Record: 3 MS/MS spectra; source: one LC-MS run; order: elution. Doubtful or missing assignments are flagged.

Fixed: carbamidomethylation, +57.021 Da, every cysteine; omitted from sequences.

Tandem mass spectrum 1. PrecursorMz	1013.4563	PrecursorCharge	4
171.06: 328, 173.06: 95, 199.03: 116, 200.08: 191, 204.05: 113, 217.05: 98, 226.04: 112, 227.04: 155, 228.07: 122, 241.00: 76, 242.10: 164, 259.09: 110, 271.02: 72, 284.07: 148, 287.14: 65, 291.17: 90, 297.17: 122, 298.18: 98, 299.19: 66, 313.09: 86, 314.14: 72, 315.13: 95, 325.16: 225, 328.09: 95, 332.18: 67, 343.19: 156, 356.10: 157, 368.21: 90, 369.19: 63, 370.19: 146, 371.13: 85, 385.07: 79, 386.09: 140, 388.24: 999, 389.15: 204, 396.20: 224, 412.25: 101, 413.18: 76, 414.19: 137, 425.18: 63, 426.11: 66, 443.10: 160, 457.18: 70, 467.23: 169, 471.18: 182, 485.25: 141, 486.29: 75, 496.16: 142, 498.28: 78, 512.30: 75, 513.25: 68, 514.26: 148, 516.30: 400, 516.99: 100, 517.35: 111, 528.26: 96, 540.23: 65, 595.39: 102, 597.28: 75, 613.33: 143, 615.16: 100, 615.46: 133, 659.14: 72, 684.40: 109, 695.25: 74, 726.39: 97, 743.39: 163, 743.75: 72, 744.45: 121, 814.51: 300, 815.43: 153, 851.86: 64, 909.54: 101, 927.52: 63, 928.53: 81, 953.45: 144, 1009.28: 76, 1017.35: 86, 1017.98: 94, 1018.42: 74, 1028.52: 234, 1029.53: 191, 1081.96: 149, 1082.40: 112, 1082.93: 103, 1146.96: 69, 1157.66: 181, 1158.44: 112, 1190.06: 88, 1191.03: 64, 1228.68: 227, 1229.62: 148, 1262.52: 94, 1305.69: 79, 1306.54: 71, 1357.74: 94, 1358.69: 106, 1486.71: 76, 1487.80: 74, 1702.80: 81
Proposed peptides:
1) AVATAAQAQTGPEEDSGSSEEESDSEEEAETLAQVKPSGK with an M+1 precursor (high)
Fragment ions:
mz,ion
388.24,y4
516.30,y5
171.06,b2
814.51,y8
1028.52,y10
1228.68,y12
325.16,b4-H2O
396.20,b5-H2O
389.15,y4 isotope
1029.53,y10 isotope
1157.66,y11
467.23,b6-H2O
242.10,b3
743.39,y7
343.19,b4
815.43,y8 isotope
1081.96,y20++
1229.62,y12 isotope
370.19,y4-H2O
953.45,b11-NH3 or y18++
613.33,b7
485.25,b6
414.19,b5
615.46,y6
204.05,y2
684.40,b8
595.39,b7-H2O
909.54,y9-H2O or y17++
726.39,y7-NH3
1357.74,y13
1262.52,y24++
291.17,y3
1190.06,y22++
1702.80,y16
1305.69,y25++
498.28,y5-H2O
1486.71,y14
597.28,y6-H2O
1487.80,y14 isotope
1146.96,y21++
851.86,y16++
927.52,y9

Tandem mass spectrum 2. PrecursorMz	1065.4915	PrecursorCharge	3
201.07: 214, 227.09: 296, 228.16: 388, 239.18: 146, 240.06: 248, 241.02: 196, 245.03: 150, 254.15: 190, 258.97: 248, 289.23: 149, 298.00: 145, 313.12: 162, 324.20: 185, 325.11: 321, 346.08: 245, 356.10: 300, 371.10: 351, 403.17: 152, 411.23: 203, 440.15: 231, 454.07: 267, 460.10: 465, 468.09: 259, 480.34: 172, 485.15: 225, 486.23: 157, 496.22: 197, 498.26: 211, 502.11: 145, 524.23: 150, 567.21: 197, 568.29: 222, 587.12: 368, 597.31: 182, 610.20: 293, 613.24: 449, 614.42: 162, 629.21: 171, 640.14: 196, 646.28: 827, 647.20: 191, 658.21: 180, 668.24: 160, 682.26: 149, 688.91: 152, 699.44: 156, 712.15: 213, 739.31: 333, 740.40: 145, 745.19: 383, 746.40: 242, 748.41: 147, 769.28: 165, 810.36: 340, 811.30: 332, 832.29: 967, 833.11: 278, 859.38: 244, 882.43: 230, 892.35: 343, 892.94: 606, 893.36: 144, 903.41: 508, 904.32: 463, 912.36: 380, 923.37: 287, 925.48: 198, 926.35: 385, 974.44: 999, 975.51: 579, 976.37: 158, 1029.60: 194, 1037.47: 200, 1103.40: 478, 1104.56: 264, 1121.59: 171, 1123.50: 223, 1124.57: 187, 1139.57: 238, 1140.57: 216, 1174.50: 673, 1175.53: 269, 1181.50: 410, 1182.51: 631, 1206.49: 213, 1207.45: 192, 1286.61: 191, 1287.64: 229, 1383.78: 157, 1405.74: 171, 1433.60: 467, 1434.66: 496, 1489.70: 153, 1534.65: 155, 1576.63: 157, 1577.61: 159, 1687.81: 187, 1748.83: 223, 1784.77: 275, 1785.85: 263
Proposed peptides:
1) KVPVQEIDDDFFPSSGEEAEAASVGEGGGGGR with an M+1 precursor (very high)
Fragment ions:
mz,ion
974.44,y12
832.29,y10
646.28,y8
1174.50,y14
975.51,y12 isotope
903.41,y11
1103.40,y13
1433.60,b12
460.10,y6
1181.50,b22++
228.16,b2
745.19,y17++ or y9
325.11,b3
833.11,y10 isotope
1175.53,y14 isotope
1104.56,y13 isotope
346.08,y4
1139.57,b10
1140.57,b10 isotope
1286.61,b11
647.20,y8 isotope
629.21,y8-NH3
1577.61,y18 isotope
1576.63,y18
1489.70,y17
403.17,y5
289.23,y3

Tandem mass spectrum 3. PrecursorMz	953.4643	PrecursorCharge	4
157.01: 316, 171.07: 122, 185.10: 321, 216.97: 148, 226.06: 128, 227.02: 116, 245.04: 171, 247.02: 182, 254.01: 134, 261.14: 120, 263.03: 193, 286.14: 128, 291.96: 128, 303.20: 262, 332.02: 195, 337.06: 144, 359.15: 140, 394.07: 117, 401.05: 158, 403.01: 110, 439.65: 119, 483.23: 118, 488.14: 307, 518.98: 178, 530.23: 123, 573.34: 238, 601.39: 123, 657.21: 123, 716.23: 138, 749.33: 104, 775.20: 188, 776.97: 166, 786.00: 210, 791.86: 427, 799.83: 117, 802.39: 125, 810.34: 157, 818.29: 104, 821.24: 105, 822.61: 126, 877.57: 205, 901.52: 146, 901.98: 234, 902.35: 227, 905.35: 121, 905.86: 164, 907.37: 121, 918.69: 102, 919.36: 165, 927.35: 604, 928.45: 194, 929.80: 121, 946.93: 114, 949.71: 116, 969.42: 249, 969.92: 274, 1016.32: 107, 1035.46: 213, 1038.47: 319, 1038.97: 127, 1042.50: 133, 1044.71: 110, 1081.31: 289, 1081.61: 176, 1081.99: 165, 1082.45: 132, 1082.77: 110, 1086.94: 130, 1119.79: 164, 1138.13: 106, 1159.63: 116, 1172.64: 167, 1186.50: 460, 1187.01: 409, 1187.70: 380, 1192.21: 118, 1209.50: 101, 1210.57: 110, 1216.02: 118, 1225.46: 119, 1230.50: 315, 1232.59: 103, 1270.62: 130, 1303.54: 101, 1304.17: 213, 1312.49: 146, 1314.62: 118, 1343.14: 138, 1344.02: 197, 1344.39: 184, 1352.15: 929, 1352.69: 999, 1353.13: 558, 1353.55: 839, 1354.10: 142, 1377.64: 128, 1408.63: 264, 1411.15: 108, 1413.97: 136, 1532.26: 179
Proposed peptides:
1) SPSTDIFDMIPFSPISHQSSMPTRN[Deamidated]GTQPPPVPSR with an M+1 precursor (moderate)
Fragment ions:
mz,ion
1352.15,y25++
1186.50,y22++
791.86,y22+++
185.10,b2
1038.47,y19++
157.01,a2
1230.50,y23++
488.14,b5
969.92,y18++
1408.63,y26++
901.98,y25+++
1035.46,y10
877.57,y8
1081.61,y20++
905.86,y17++
359.15,y3
254.01,b3-H2O
601.39,b6
1044.71,b19++
1138.13,y21++
749.33,y7
1209.50,y33+++
1303.54,y24++

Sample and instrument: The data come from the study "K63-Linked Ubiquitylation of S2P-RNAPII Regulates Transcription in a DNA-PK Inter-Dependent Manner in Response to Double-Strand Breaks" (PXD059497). Sample species: Homo sapiens. Cell lysis, immunoprecipitation with anti-S2P-RNAPII or IgG, on-bead digestion; EvoSep ONE LC coupled to Orbitrap Fusion Lumos with FAIMS Pro, label-free quantitation. Conditions of this sample: strain: U2OS; material: cell lysate immunoprecipitate; treatment: untreated control; antibody: control IgG; extract: immunoprecipitation, on-bead digestion. The enzyme used for digestion was trypsin. Note that the data were acquired on Orbitrap Fusion Lumos with HCD fragmentation. The fragment scans are low resolution (about ±0.5 m/z).